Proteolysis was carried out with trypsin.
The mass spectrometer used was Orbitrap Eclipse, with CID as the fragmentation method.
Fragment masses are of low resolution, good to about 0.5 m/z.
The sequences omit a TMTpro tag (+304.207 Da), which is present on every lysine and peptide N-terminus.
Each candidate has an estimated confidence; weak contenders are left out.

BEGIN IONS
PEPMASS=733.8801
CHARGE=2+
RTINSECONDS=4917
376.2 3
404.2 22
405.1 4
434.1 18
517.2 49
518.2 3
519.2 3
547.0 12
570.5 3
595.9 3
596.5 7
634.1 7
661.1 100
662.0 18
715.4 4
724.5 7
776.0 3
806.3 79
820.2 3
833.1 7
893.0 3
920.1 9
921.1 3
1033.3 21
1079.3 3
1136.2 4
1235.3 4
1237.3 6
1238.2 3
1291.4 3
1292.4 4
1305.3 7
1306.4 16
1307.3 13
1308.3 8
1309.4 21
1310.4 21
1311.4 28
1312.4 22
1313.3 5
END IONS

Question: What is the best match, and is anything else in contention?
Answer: EISGDSWGVGR
Confidence: 99%
Runners-up: none in contention

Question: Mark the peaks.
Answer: 434.1 -> b1; 517.2 -> y10^2; 519.2 -> a2; 547.0 -> b2; 634.1 -> b3; 661.1 -> y6; 662.0 -> y6 M+1; 724.5 -> precursor-H2O^2; 776.0 -> y7; 806.3 -> b5; 833.1 -> y8; 920.1 -> y9; 921.1 -> y9 M+1; 1033.3 -> y10; 1079.3 -> b7; 1136.2 -> b8; 1235.3 -> b9; 1292.4 -> b10

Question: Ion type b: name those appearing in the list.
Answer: b1, b2, b3, b5, b7, b8, b9 and b10.

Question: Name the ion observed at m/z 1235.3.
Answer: The annotation at m/z 1235.3 is b9, which stands for the first 9 residues (EISGDSWGV), charge 1+.

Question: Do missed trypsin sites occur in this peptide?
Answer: The peptide contains none.

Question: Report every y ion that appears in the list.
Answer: y6, y7, y8, y9 and y10.